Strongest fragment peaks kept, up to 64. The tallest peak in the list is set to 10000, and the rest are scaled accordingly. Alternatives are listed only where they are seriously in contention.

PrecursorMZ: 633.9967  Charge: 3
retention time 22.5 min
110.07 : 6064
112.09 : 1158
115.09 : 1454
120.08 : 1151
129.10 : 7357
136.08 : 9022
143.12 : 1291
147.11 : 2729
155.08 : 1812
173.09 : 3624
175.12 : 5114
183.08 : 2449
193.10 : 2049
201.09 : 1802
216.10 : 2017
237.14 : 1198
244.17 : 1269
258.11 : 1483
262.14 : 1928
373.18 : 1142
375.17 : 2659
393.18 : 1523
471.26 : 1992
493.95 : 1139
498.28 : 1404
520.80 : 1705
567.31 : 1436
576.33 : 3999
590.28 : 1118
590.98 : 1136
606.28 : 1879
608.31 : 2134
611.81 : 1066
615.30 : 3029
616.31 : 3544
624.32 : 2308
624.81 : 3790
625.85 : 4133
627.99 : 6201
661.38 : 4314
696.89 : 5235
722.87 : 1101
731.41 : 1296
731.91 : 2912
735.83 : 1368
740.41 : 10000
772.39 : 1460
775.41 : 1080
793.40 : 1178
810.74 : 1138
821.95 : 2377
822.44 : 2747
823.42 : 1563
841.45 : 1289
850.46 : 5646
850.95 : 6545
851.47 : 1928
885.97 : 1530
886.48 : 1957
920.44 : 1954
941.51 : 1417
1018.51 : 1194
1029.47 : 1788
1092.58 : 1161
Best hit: EAGYSAAVGVGQRPPRER
P(correct): 99%
Modified residues: none
Molecular formula: C80H130N28O26
Calculated monoisotopic mass: 1898.9711 Da
Intensity explained: 50%
Bond coverage: 10 of 17
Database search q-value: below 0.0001
Source protein: IQ motif and SEC7 domain-containing protein 2 (Iqsec2, Q5DU25)
Organism: Mus musculus
Order taken from the database: G9-V10, G11-E17
Fragment annotation: 112.09 (imm R-NH3) | 136.08 (imm Y) | 173.09 (a2) | 175.12 (y1) | 183.08 (b2-H2O) | 201.09 (b2) | 258.11 (b3) | 393.18 (internal YSAA) | 498.28 (y8^2) | 567.31 (y10-H2O^2) | 576.33 (y10^2) | 590.98 (y17^3) | 615.30 (b13-NH3^2) | 625.85 (y11^2) | 627.99 (parent-H2O^3) | 661.38 (y12^2) | 696.89 (y13^2) | 731.41 (y14-H2O^2) | 731.91 (y14-NH3^2) | 740.41 (y14^2) | 821.95 (y15^2) | 841.45 (y16-H2O^2) | 850.46 (y16^2) | 885.97 (y17^2) | 886.48 (y17^2 13C)

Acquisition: The study's record names Homo sapiens and Mus musculus. Conditions of this sample: strain: C57BL/6; material: cerebellum; genotype: wild type; extract: whole tissue lysate (8 M urea); method: Orbitrap Exploris 480. Digestion was done with trypsin. For these spectra the fragmentation method was HCD.